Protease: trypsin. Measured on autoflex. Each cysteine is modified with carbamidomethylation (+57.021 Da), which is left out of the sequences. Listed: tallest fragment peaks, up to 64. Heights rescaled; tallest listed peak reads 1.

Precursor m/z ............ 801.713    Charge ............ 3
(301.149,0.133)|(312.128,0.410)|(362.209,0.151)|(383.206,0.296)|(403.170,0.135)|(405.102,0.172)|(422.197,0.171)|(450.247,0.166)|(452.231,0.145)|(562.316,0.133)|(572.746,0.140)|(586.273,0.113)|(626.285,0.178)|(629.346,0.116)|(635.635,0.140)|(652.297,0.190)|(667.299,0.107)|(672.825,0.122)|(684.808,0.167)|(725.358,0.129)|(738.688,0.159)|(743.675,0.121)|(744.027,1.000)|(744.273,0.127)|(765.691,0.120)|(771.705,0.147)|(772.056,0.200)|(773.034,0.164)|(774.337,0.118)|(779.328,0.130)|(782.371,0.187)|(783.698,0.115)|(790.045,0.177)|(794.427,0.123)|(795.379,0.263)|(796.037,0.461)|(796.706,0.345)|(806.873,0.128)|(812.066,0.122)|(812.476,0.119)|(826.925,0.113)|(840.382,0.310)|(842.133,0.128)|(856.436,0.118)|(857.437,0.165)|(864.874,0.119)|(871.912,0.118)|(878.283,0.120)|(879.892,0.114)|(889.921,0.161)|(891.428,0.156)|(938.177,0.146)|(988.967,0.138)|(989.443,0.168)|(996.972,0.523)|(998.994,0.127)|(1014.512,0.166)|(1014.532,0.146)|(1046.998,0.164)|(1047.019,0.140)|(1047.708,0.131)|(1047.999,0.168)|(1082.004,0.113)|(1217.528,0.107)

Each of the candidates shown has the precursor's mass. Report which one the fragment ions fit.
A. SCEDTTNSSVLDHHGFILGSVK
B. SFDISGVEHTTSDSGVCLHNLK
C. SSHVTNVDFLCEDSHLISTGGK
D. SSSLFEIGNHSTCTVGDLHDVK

Final answer: C, SSHVTNVDFLCEDSHLISTGGK. Matches (b and y ions) = 0 for A, 0 for B, 12 for C and 0 for D.

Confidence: 0.99
Peak assignments: 362.209 y4; 562.316 y6; 450.247 y9^2; 1014.512 y10; 652.297 y12^2; 782.371 y14^2; 996.972 y18^2; 312.128 b3; 626.285 b6; 725.358 b7; 840.382 b8; 864.874 b15^2; 796.037 prec-17^3